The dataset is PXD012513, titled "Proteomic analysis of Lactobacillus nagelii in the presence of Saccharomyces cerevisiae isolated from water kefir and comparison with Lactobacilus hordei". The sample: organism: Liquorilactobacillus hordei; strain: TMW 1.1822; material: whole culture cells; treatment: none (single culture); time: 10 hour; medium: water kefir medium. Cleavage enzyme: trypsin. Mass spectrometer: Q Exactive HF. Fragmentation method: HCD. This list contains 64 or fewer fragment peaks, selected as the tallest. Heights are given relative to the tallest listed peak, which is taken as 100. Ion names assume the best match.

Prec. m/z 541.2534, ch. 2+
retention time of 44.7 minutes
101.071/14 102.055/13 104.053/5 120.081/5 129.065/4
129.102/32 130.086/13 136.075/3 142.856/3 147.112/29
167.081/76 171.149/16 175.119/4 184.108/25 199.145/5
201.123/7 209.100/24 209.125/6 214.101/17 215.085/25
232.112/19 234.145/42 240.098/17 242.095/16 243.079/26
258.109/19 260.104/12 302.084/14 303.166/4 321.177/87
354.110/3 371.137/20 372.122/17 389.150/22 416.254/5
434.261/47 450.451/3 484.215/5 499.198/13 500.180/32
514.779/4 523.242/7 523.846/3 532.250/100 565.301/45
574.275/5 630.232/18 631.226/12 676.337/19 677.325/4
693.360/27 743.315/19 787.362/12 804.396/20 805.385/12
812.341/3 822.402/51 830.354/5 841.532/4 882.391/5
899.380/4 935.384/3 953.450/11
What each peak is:
* 147.112 = y1
* 234.145 = y2
* 321.177 = y3
* 434.261 = y4
* 565.301 = y5
* 693.360 = y6
* 822.402 = y7
* 953.450 = y8
* 260.104 = b2
* 389.150 = b3
* 129.102 = y1-18
* 130.086 = y1-17
* 303.166 = y3-18
* 416.254 = y4-18
* 676.337 = y6-17
* 804.396 = y7-18
* 242.095 = b2-18
* 243.079 = b2-17
* 371.137 = b3-18
* 372.122 = b3-17
* 499.198 = b4-18
* 500.180 = b4-17
* 630.232 = b5-18
* 631.226 = b5-17
* 743.315 = b6-18
* 830.354 = b7-18
* 101.071 = a1
* 232.112 = a2
* 532.250 = precursor-18^2
* 201.123 = int(LS)
* 240.098 = int(EQ-18)
* 258.109 = int(EQ)
* 102.055 = Imm-E
* 104.053 = Imm-M
Plausible peptides:
1. QMEQMLSSK: 99%
PTMs: none | Molecular formula: C43H76N12O16S2 | Calculated mass: 1080.4944 Da | Error: -2.0 ppm | Intensity explained: 74% | Bond coverage: 8 of 8 | Protein match: CBS domain-containing protein (BSQ49_08355, A0A3S6QQC3) | Residues: 5-13 | Species: Liquorilactobacillus hordei | Measured neutral mass: 1080.492 Da